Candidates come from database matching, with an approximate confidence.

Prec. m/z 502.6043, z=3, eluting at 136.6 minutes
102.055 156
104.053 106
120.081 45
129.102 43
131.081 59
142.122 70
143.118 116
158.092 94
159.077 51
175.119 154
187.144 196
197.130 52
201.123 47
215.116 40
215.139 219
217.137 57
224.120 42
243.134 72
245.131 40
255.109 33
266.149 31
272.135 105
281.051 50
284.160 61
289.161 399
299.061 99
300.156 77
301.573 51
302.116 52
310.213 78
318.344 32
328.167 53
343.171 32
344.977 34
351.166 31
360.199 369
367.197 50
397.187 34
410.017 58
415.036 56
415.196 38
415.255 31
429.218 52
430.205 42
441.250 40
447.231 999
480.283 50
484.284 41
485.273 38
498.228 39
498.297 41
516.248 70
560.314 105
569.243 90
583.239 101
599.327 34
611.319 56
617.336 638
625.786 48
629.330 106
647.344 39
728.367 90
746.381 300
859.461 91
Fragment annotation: 175.119: y1 +R, 289.161: y3 +GG, 360.199: y4 +A, 447.231: y5 +S, 224.120: y5++, 560.314: y6 +L, 617.336: y7 +G, 746.381: y8 +E, 859.461: y9 +L, 215.139: b2 +LT, 415.255: b4 +LS, 647.344: b6 +TM, 158.092: y1-NH3, 215.116: y2-NH3, 272.135: y3-NH3, 343.171: y4-NH3, 429.218: y5-H2O, 430.205: y5-NH3, 599.327: y7-H2O, 728.367: y8-H2O, 197.130: b2-H2O, 310.213: b3-H2O, 498.297: b5-H2O, 629.330: b6-H2O, 187.144: a2, 131.081: int. SA-CO, 159.077: int. SA, 201.123: int. LS, 217.137: int. ML-CO, 243.134: int. LE, 245.131: int. ML, 300.156: int. LEG, 102.055: E immonium, 104.053: M immonium
ID: LTLSTMLEGLSAGGR (very strong)
Mods: none; Molecular formula: C63H112N18O22S; Bond coverage: 10 of 14; Precursor neutral mass: 1504.791 Da

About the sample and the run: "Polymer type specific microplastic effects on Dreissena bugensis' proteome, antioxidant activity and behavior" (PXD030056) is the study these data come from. Material from Dreissena rostriformis bugensis was analysed. The sample: material: digestive gland. Protein digestion was performed with trypsin. The mass spectrometer was Q Exactive HF-X.